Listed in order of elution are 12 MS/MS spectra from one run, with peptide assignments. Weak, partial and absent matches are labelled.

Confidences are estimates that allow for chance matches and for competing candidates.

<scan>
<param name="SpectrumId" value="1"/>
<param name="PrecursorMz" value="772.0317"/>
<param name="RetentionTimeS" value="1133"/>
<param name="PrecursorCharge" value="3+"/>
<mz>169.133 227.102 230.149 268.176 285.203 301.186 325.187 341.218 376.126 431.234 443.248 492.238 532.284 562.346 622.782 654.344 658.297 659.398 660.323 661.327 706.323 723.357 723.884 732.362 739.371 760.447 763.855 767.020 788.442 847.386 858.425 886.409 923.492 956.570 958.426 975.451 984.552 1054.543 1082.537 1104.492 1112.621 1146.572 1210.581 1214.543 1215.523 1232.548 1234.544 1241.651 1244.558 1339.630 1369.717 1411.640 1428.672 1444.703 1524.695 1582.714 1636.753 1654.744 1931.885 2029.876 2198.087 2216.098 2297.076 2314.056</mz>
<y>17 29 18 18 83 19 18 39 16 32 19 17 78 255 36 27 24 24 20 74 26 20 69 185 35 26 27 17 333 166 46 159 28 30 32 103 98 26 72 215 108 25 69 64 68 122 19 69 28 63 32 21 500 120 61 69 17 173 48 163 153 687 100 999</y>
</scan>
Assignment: RKPPT(ph)PEPVQEQDAETQQR [0.99]
Peaks accounted for: y3 at 431.23; y4 at 532.28; y5 at 661.33; y6 at 732.36; y7 at 847.39; y8 at 975.45; y9 at 1104.49; y10 at 1232.55; y12 at 1428.67; y14 at 1654.74; y17 at 2029.88; b2 at 285.20; b5 at 660.32; b7 at 886.41; b8^2 at 492.24; b9 at 1082.54; b10 at 1210.58; b11 at 1339.63; b13 at 1582.71; y8-NH3 at 958.43; y10-H2O at 1214.54; y10-NH3 at 1215.52; y12-NH3 at 1411.64; y12-NH3^2 at 706.32; y17-H3PO4 at 1931.89; b2-NH3 at 268.18; b5-H3PO4 at 562.35; b6-H3PO4 at 659.40; b7-H3PO4 at 788.44; b8-H3PO4^2 at 443.25; b9-H3PO4 at 984.55; b10-H3PO4 at 1112.62; b11-H3PO4 at 1241.65; b12-H3PO4 at 1369.72; b14-NH3 at 1636.75; a7 at 858.43; a9 at 1054.54; precursor-H3PO4^3 at 739.37; internal PE at 227.10; internal PVQ at 325.19; internal PPT(ph) at 376.13

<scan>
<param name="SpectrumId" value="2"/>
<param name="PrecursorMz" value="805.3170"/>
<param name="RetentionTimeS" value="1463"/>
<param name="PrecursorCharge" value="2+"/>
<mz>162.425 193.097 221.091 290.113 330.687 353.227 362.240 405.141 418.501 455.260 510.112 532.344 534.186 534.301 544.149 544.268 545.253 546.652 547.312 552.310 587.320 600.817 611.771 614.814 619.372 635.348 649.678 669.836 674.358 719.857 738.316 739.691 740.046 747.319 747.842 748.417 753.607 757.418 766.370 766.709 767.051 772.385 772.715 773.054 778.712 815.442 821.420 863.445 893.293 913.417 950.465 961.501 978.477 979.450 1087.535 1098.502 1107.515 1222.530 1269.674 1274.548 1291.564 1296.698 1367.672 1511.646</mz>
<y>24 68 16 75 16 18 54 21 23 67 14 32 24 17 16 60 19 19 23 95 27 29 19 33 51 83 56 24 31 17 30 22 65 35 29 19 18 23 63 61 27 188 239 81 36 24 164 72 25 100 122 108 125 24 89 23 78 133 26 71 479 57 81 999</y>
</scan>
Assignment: GYS(ph)DEDDESGLSKK [0.99]
Peaks accounted for: y3 at 362.24; y5 at 532.34; y6 at 619.37; y7 at 748.42; y8 at 863.45; y9 at 978.48; y10 at 1107.52; y11 at 1222.53; y11^2 at 611.77; b2 at 221.09; y10-H2O^2 at 545.25; y12-H3PO4 at 1291.56; b3-H3PO4 at 290.11; b4-H3PO4 at 405.14; b5-H3PO4 at 534.19; b8-H3PO4 at 893.29; a2 at 193.10

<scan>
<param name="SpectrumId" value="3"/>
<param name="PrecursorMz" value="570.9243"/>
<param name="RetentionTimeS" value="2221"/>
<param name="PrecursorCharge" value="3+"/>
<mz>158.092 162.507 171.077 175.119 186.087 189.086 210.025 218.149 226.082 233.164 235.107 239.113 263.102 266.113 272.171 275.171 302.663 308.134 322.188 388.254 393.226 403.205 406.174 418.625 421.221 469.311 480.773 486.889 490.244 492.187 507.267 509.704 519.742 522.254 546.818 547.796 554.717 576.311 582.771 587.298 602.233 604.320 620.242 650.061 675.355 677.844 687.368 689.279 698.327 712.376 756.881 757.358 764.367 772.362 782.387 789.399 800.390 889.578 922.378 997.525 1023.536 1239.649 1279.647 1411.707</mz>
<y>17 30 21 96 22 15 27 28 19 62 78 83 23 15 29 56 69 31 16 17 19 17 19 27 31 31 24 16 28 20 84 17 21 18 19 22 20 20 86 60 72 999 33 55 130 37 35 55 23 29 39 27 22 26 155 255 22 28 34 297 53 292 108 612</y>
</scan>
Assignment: THS(ph)LTSSQNAPNAFR [0.90]
Peaks accounted for: y1 at 175.12; y2 at 322.19; y3 at 393.23; y4 at 507.27; y5 at 604.32; y5^2 at 302.66; y6 at 675.36; y7 at 789.40; b2 at 239.11; b5 at 620.24; y1-NH3 at 158.09; y4-NH3 at 490.24; y5-NH3 at 587.30; b3-H3PO4 at 308.13; b4-H3PO4 at 421.22; b5-H2O at 602.23; b9-H2O^2 at 509.70; internal TS-H2O at 171.08; internal NA at 186.09; internal TS at 189.09

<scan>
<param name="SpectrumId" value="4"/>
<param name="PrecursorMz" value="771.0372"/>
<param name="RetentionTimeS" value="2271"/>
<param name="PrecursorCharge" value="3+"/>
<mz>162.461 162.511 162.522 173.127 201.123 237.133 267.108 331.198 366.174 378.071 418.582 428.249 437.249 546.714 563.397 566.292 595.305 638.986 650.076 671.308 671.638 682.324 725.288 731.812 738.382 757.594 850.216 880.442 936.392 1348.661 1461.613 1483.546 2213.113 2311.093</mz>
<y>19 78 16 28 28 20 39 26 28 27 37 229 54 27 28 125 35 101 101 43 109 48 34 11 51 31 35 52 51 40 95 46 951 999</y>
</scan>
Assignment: SLVHEVGKPPQDVTDNS(ph)PPSK [0.75]; else SLVHEVGKPPQDVT(ph)DNSPPSK [0.15]
Peaks accounted for for the first candidate: y3 at 331.20; y4 at 428.25; y13 at 1461.61; y18^3 at 671.31; b2 at 201.12; b4 at 437.25; b5 at 566.29; y13-H3PO4^2 at 682.32; a2 at 173.13; precursor-H3PO4^3 at 738.38; precursor at 2311.09

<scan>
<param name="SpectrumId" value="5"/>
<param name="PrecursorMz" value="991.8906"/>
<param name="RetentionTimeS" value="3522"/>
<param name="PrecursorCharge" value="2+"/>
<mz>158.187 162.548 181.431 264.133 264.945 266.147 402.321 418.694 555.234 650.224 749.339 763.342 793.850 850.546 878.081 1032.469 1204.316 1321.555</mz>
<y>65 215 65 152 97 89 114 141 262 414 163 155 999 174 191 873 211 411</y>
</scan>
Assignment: NDS(ph)PPASSDPWGGSSNAEK [0.60]
Peaks accounted for: y8 at 749.34; y10 at 1032.47; y13 at 1321.56; y16^2 at 793.85

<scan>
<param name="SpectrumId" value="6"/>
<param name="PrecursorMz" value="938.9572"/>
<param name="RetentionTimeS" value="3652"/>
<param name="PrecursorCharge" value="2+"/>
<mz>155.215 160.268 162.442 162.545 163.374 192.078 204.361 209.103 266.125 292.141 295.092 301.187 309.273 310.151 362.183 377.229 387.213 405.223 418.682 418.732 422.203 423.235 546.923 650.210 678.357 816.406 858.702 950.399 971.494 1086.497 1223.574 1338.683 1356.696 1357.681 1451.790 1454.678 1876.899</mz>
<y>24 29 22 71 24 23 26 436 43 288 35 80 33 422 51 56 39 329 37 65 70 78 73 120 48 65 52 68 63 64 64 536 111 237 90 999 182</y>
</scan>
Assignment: AHTLPATVSLTTESS(ph)PGK [0.20]; else AHTLPATVSLTTES(ph)SPGK [0.15]; else AHTLPATVS(ph)LTTESSPGK [0.10]; else AHTLPAT(ph)VSLTTESSPGK [0.05]
Peaks accounted for for the first candidate: y3 at 301.19; y14 at 1454.68; b2 at 209.10; b3 at 310.15; b4 at 423.24; y14-H3PO4 at 1356.70; b3-H2O at 292.14; b4-H2O at 405.22; precursor at 1876.90

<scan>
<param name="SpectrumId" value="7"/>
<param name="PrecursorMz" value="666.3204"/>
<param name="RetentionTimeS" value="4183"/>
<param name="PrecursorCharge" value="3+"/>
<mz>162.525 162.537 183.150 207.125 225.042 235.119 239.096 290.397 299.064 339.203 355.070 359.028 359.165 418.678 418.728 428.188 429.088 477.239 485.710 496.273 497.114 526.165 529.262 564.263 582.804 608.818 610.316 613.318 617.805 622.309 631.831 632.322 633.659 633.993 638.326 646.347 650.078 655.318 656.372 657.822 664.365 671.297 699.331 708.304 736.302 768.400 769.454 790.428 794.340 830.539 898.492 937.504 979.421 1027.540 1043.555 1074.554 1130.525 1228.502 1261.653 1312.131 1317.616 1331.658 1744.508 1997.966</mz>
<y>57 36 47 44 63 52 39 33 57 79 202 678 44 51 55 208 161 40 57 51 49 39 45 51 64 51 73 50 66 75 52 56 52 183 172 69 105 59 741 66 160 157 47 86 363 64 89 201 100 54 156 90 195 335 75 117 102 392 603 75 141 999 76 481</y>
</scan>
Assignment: SRDS(ph)PIPHEELPSPLSR [0.95]
Peaks accounted for: y6 at 656.37; y7 at 769.45; y8 at 898.49; y9 at 1027.54; y10^2 at 582.80; y11 at 1261.65; b3 at 359.17; b4 at 526.17; b6 at 736.30; b8^2 at 485.71; b10 at 1228.50; b11^2 at 671.30; b4-H3PO4 at 428.19; b6-H3PO4 at 638.33; b10-H3PO4 at 1130.53; b11-H3PO4^2 at 622.31; a6 at 708.30; precursor-H3PO4^3 at 633.66

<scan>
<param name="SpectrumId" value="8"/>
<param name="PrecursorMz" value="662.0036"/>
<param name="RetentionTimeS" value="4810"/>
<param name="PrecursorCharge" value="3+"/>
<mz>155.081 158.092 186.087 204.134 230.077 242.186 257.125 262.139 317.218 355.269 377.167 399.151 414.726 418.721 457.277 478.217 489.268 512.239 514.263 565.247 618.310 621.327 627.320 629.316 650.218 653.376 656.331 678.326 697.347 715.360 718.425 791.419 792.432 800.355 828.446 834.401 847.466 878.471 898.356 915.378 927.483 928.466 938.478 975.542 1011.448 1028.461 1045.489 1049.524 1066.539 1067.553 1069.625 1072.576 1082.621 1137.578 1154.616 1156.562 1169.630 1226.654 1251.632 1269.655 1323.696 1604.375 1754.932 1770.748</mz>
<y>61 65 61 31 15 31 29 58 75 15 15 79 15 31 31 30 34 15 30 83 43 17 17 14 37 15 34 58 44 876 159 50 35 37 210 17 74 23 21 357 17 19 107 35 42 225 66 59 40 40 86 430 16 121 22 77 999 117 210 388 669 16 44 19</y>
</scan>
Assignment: DNGDLREDLKLPEGDLGK [0.99]
Peaks accounted for: y2 at 204.13; y3 at 317.22; y5 at 489.27; y6 at 618.31; y7 at 715.36; y8 at 828.45; y8^2 at 414.73; y10 at 1069.63; y16 at 1754.93; b2 at 230.08; b7 at 800.36; b8 at 915.38; b9 at 1028.46; b10 at 1156.56; b11 at 1269.66; b15^2 at 834.40; y7-H2O at 697.35; b8-NH3 at 898.36; b9-NH3 at 1011.45; b11-H2O at 1251.63; precursor-NH3^3 at 656.33; internal LK at 242.19; internal LKL at 355.27; internal PEGD at 399.15; internal PEGDL at 512.24; internal DLRE at 514.26

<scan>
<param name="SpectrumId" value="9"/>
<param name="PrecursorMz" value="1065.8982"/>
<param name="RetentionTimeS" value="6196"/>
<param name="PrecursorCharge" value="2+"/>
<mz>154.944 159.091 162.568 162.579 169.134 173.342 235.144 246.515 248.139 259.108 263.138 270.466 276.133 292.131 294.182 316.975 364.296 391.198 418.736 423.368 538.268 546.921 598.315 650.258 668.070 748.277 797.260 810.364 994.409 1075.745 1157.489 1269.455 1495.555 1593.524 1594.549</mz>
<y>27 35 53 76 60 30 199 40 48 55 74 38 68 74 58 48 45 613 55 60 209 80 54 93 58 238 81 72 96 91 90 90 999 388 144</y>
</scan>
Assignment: VYQFPEC(cam)DS(ph)DEEEEFK [0.90]
Peaks accounted for: y2 at 294.18; y6 at 810.36; y12 at 1593.52; y12^2 at 797.26; b2 at 263.14; b3 at 391.20; b4 at 538.27; y8-H3PO4 at 994.41; y10-H3PO4 at 1269.46; y12-H3PO4 at 1495.56; y12-H3PO4^2 at 748.28; a2 at 235.14; internal QF-CO at 248.14; internal QF at 276.13; internal YQ at 292.13

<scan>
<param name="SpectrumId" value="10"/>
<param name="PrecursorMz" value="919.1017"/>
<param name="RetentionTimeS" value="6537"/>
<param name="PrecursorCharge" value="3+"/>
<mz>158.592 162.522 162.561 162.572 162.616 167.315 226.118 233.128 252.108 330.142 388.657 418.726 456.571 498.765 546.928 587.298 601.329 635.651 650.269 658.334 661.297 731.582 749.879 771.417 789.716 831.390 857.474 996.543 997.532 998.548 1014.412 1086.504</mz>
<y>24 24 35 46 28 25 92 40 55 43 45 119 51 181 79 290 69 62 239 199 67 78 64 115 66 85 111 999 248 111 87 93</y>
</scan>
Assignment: GGHPVS(ph)PGSSAPTSPYSLPQIAPMPSR [0.65]; else GGHPVSPGSS(ph)APTSPYSLPQIAPMPSR [0.10]; else GGHPVSPGS(ph)SAPTSPYSLPQIAPMPSR [0.10]; else GGHPVSPGSSAPTS(ph)PYSLPQIAPMPSR [0.05]
Peaks accounted for for the first candidate: y5 at 587.30; y6 at 658.33; y7 at 771.42; y9 at 996.54; y9^2 at 498.77; b3 at 252.11; b11 at 1014.41; b14^2 at 650.27; b18-H3PO4^2 at 831.39; internal PQ at 226.12

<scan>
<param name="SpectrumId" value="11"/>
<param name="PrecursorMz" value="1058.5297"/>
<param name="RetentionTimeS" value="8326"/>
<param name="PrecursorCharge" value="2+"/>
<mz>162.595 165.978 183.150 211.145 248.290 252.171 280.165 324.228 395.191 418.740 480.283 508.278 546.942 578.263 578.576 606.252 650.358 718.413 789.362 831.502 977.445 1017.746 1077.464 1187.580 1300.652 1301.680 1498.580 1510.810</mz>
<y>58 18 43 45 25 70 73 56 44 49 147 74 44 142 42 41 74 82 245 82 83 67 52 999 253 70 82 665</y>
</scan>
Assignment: VES(ph)PIPILPLSTPDAETEK [0.90]
Peaks accounted for: y7 at 789.36; y9 at 977.45; y11 at 1187.58; y12 at 1300.65; y14 at 1510.81; b5 at 606.25; b4-H3PO4 at 395.19; b5-H3PO4 at 508.28; b7-H3PO4 at 718.41; b8-H3PO4 at 831.50; a5 at 578.26; internal PI-CO at 183.15; internal PI at 211.15; internal IPI at 324.23

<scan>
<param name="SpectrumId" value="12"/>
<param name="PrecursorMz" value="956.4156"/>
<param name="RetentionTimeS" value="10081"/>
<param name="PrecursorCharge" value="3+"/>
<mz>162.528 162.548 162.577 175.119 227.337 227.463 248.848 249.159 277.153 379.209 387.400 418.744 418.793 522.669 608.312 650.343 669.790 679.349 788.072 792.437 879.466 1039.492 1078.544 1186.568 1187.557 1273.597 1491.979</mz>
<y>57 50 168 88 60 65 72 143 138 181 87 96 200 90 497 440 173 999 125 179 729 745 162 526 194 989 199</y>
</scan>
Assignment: IYIDS(ph)PTNTSIS(ph)AASFC(cam)SLATQGFR [0.35]; else IYIDS(ph)PTNTS(ph)ISAASFC(cam)SLATQGFR [0.20]; else IYIDS(ph)PTNT(ph)SISAASFC(cam)SLATQGFR [0.10]; else IYIDS(ph)PT(ph)NTSISAASFC(cam)SLATQGFR [0.10]
Peaks accounted for for the first candidate: y1 at 175.12; y3 at 379.21; y5 at 608.31; y6 at 679.35; y7 at 792.44; y8 at 879.47; y9 at 1039.49; y10 at 1186.57; y11 at 1273.60; b2 at 277.15; a2 at 249.16

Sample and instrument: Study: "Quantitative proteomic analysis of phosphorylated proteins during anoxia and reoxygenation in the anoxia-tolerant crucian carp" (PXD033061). The sample was obtained from Carassius carassius. The study asks how protein phosphorylation in the brain and liver of the anoxia-tolerant crucian carp changes during anoxia and reoxygenation. Fish were kept 5 days in normoxia, 5 days in anoxia, or 5 days in anoxia followed by 1 day of reoxygenation, and phosphopeptides were quantified label-free. This deposit holds only brain runs. Sample details: material: brain; extract: phosphopeptides (TiO2 enrichment). Peptides were produced with trypsin as the protease. The measurements were made on Q Exactive.